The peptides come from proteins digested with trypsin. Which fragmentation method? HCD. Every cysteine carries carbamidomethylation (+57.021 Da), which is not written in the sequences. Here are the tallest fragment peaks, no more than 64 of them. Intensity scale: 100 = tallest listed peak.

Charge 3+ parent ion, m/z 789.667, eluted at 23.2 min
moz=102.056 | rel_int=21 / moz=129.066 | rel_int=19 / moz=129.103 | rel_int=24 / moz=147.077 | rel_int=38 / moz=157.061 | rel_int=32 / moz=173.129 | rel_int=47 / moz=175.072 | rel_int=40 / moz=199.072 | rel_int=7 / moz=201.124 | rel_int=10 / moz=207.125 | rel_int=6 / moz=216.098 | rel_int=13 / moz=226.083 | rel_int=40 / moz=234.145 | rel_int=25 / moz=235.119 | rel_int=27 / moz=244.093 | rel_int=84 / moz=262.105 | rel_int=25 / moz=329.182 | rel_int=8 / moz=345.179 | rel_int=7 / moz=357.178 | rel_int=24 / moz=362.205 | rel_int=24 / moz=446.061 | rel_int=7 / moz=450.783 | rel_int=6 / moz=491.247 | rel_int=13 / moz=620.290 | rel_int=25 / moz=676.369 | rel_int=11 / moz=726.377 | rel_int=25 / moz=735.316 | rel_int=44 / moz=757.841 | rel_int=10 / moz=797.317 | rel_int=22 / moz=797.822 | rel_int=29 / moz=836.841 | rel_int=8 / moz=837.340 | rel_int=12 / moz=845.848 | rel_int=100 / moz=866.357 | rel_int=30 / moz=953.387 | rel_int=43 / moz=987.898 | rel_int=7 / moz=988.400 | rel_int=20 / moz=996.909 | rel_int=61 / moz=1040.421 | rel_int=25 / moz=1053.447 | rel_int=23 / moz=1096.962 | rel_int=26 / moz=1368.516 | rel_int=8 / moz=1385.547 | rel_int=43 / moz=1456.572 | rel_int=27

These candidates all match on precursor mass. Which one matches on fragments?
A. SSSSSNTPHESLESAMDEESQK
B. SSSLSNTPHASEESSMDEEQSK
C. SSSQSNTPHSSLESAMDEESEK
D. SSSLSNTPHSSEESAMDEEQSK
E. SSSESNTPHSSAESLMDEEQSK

B, that is, SSSLSNTPHASEESSMDEEQSK. The matched b and y ions number 9 for A, 17 for B, 4 for C, 15 for D and 10 for E.

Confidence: 99%
Assignments: 102.056 immonium E, 129.103 y1-H2O+, 147.077 a2+, 157.061 b2-H2O+, 173.129 internal SL-CO, 175.072 b2+, 201.124 internal SL, 207.125 internal PH-CO, 216.098 internal NT, 234.145 y2+, 235.119 internal PH, 244.093 b3-H2O+, 262.105 b3+, 345.179 y3-NH3+, 357.178 b4-H2O+, 362.205 y3+, 491.247 y4+, 620.290 y5+, 735.316 y6+, 797.317 y14++, 797.822 y14++ 13C, 836.841 y15-H2O++, 837.340 y15-NH3++, 845.848 y15++, 866.357 y7+, 953.387 y8+, 987.898 y18-H2O++, 988.400 y18-NH3++, 996.909 y18++, 1040.421 y9+, 1053.447 y19++, 1096.962 y20++, 1368.516 y12-NH3+, 1385.547 y12+, 1456.572 y13+